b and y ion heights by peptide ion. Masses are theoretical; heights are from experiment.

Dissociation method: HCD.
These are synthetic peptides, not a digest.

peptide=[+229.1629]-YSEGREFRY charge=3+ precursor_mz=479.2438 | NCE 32
(182.081,9) = y(1)
(338.182,4) = y(2)
(393.234,17) = b(1)
(411.719,17) = b(5)++
(414.212,100) = y(6)++
(476.240,26) = b(6)++
(480.266,40) = b(2)
(485.251,32) = y(3)
(522.249,17) = y(8)++
(549.775,19) = b(7)++
(609.308,72) = b(3)
(614.293,32) = y(4)
(666.330,11) = b(4)

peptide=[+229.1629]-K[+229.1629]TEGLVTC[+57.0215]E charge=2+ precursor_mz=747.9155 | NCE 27
(148.060,2) = y(1)
(308.091,43) = y(2)
(409.139,34) = y(3)
(437.774,9) = b(4)++
(494.316,56) = b(5)++
(508.207,5) = y(4)
(543.850,100) = b(6)++
(587.428,8) = b(1)
(594.374,73) = b(7)++
(674.389,48) = b(8)++
(678.313,2) = y(6)
(688.476,3) = b(2)
(817.518,8) = b(3)
(874.540,5) = b(4)
(908.403,1) = y(8)
(987.624,22) = b(5)
(1086.692,35) = b(6)
(1187.740,13) = b(7)

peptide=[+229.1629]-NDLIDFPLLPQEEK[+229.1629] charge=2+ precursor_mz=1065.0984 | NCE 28
(344.213,5) = b(1)
(376.276,15) = y(1)
(459.240,34) = b(2)
(505.318,12) = y(2)
(572.324,22) = b(3)
(634.361,6) = y(3)
(685.408,28) = b(4)
(762.419,2) = y(4)
(800.435,100) = b(5)
(859.472,99) = y(5)
(947.504,54) = b(6)
(972.556,14) = y(6)
(1044.556,4) = b(7)
(1085.640,4) = y(7)
(1157.640,18) = b(8)
(1182.693,48) = y(8)
(1270.724,38) = b(9)
(1329.762,40) = y(9)
(1444.788,10) = y(10)
(1557.873,3) = y(11)
(1624.878,1) = b(12)
(1670.957,3) = y(12)

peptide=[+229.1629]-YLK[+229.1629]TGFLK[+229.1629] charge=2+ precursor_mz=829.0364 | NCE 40
(376.276,93) = y(1)
(393.234,100) = b(1)
(489.360,29) = y(2)
(506.318,54) = b(2)
(511.326,10) = b(5)++
(576.381,13) = y(6)++
(584.860,13) = b(6)++
(636.428,15) = y(3)
(693.450,44) = y(4)
(794.497,51) = y(5)
(863.576,63) = b(3)
(964.623,20) = b(4)
(1021.645,17) = b(5)
(1168.713,21) = b(6)

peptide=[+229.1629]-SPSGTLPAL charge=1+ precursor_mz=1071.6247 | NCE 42
(203.139,4) = y(2)
(300.192,16) = y(3)
(317.202,100) = b(1)
(413.276,2) = y(4)
(414.255,2) = b(2)
(501.287,18) = b(3)
(558.308,51) = b(4)
(571.345,1) = y(6)
(658.377,3) = y(7)
(659.356,50) = b(5)
(772.440,7) = b(6)

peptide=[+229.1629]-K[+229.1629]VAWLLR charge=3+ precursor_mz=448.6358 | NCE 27
(175.119,59) = y(1)
(288.203,3) = y(2)
(294.218,16) = b(1)++
(343.752,13) = b(2)++
(379.270,30) = b(3)++
(401.287,3) = y(3)
(472.310,74) = b(4)++
(528.852,100) = b(5)++
(585.394,42) = b(6)++
(587.366,12) = y(4)
(658.404,13) = y(5)
(757.472,12) = y(6)
(943.613,3) = b(4)
(1056.697,3) = b(5)

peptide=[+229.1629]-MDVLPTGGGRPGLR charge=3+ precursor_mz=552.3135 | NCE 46
(175.119,20) = y(1)
(328.204,1) = y(6)++
(361.211,7) = b(1)
(385.225,1) = y(8)++
(442.277,19) = y(4)
(476.238,100) = b(2)
(484.275,10) = y(10)++
(540.817,3) = y(11)++
(575.306,36) = b(3)
(590.352,2) = y(12)++
(688.390,13) = b(4)
(769.443,2) = y(8)
(870.490,1) = y(9)
(967.543,6) = y(10)

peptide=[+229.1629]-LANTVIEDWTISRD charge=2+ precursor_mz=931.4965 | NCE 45
(290.146,11) = y(2)
(343.254,100) = b(1)
(377.178,15) = y(3)
(414.291,51) = b(2)
(490.262,14) = y(4)
(528.334,53) = b(3)
(591.310,10) = y(5)
(629.382,64) = b(4)
(728.450,46) = b(5)
(760.373,6) = y(13)++
(777.389,72) = y(6)
(841.534,16) = b(6)
(892.416,10) = y(7)
(970.577,6) = b(7)
(1085.604,21) = b(8)
(1134.543,4) = y(9)
(1233.611,3) = y(10)
(1519.739,3) = y(13)

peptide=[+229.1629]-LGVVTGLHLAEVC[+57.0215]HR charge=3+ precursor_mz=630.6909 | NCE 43
(175.119,44) = y(1)
(312.178,7) = y(2)
(343.254,19) = b(1)
(400.276,31) = b(2)
(472.209,8) = y(3)
(499.344,79) = b(3)
(503.816,15) = b(8)++
(511.253,3) = y(8)++
(560.358,3) = b(9)++
(571.277,21) = y(4)
(595.877,3) = b(10)++
(598.413,46) = b(4)
(699.460,27) = b(5)
(700.320,17) = y(5)
(756.482,100) = b(6)
(771.357,67) = y(6)
(869.566,43) = b(7)
(884.441,49) = y(7)
(1021.500,6) = y(8)

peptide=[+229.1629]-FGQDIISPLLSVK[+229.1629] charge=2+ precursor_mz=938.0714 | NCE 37
(376.276,50) = y(1)
(377.239,18) = b(1)
(434.260,10) = b(2)
(475.344,19) = y(2)
(562.376,34) = y(3)
(675.460,18) = y(4)
(677.346,100) = b(4)
(788.544,3) = y(5)
(790.430,44) = b(5)
(885.597,43) = y(6)
(903.514,40) = b(6)
(972.629,33) = y(7)
(990.546,32) = b(7)
(1085.713,15) = y(8)
(1087.599,2) = b(8)
(1198.797,14) = y(9)
(1200.683,12) = b(9)
(1313.767,13) = b(10)
(1400.799,5) = b(11)
(1441.883,1) = y(11)
(1498.904,5) = y(12)
(1499.867,4) = b(12)

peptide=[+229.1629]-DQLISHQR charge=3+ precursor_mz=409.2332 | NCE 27
(175.119,20) = y(1)
(220.622,11) = y(3)++
(264.138,18) = y(4)++
(303.178,82) = y(2)
(320.680,7) = y(5)++
(345.197,11) = b(1)
(440.236,20) = y(3)
(473.256,69) = b(2)
(527.268,100) = y(4)
(586.340,80) = b(3)
(640.353,22) = y(5)
(699.424,7) = b(4)
(786.456,2) = b(5)

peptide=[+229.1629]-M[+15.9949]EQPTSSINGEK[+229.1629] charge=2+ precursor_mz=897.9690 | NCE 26
(376.276,47) = y(1)
(377.206,27) = b(1)
(505.318,5) = y(2)
(506.248,33) = b(2)
(562.340,18) = y(3)
(634.307,75) = b(3)
(676.383,24) = y(4)
(789.467,10) = y(5)
(832.407,11) = b(5)
(876.499,19) = y(6)
(919.439,9) = b(6)
(963.531,21) = y(7)
(1006.471,7) = b(7)
(1064.578,6) = y(8)
(1119.555,12) = b(8)
(1161.631,100) = y(9)
(1233.598,10) = b(9)
(1289.690,27) = y(10)
(1418.732,18) = y(11)
(1419.662,27) = b(11)